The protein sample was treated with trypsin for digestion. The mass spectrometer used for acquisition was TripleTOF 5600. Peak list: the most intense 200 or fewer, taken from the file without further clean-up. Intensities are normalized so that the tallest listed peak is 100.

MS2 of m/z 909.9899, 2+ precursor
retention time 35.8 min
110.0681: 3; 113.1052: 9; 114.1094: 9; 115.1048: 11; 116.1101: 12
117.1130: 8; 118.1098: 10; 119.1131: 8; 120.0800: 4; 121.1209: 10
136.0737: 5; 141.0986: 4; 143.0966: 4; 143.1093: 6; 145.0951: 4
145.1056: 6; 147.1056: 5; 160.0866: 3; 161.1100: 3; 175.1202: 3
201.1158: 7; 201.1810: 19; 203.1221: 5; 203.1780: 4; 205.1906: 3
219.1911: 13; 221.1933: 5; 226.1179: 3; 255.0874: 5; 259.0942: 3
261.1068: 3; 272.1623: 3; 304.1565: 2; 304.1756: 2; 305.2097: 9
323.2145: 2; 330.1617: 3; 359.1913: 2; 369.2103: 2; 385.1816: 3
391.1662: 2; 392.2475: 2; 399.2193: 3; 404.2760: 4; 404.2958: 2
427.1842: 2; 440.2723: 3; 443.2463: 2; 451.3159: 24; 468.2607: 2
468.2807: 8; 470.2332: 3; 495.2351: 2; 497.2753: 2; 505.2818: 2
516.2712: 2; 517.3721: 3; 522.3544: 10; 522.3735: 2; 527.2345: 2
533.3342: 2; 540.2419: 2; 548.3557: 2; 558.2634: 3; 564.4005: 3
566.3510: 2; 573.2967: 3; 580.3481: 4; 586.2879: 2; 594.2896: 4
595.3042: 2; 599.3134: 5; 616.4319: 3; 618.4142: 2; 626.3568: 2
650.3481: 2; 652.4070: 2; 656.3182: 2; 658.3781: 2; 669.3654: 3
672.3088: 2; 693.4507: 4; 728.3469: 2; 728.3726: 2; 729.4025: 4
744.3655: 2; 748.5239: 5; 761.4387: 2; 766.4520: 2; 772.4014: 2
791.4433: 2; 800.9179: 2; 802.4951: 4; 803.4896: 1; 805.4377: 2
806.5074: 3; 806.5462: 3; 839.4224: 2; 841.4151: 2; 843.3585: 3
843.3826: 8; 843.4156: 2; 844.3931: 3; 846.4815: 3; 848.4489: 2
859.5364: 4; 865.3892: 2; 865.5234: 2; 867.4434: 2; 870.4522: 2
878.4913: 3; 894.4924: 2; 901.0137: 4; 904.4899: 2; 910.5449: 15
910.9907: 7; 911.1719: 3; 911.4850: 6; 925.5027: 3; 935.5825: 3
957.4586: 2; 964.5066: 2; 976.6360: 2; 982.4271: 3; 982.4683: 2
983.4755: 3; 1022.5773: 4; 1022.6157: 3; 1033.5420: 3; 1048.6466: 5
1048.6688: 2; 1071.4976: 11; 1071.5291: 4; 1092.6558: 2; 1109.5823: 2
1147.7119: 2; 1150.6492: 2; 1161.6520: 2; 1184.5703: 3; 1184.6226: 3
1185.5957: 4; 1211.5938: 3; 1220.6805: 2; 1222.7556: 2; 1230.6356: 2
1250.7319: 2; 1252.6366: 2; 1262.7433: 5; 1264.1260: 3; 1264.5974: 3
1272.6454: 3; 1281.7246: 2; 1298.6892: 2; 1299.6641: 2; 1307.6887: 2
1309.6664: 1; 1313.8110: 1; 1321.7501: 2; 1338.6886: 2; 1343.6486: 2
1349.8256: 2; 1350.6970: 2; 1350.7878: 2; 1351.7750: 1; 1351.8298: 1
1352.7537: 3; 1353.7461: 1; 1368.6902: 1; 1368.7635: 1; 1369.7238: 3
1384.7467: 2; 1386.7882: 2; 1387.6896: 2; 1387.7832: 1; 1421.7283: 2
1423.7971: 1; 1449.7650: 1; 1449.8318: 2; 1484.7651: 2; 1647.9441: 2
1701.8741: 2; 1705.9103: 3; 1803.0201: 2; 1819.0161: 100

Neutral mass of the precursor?
1817.965 Da; that is (m/z − 1.00728) times 2.

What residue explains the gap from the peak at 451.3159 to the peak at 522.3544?
They sit 71.0385 apart, and that matches alanine (A) (residue mass 71.0371).

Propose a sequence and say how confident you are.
{"(itraq8)-YMEDIDLIAK(itraq8)": "99%"}

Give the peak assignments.
precursor (1819.0161), y(1) (451.3159), reporter (116.1101), b(6) (1071.4976), reporter (115.1048), y(2) (522.3544), reporter (118.1098), reporter (121.1209), whole tag (305.2097), reporter (114.1094), reporter (113.1052), b(1) (468.2807), reporter (117.1130), b(4) (843.3826), reporter (119.1131), y(4) (748.5239), Imm-Y (136.0737), b(2) (599.3134), precursor-H2O++ (901.0137), a(1) (440.2723), b(4) isotope (844.3931), b(7) (1184.5703), y(6) (976.6360), b(3) (728.3469), y(8) (1220.6805), y(3)-NH3 (618.4142), b(9)-H2O (1350.6970), b(9) (1368.6902)

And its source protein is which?
Beta-glucosidase (Ahy_B08g090291, A0A444XZY0), residues 84 to 93; it is shared, with other genes numbering 1.

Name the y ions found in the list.
y1, y2, y4, y6 and y8.

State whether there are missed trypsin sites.
None present.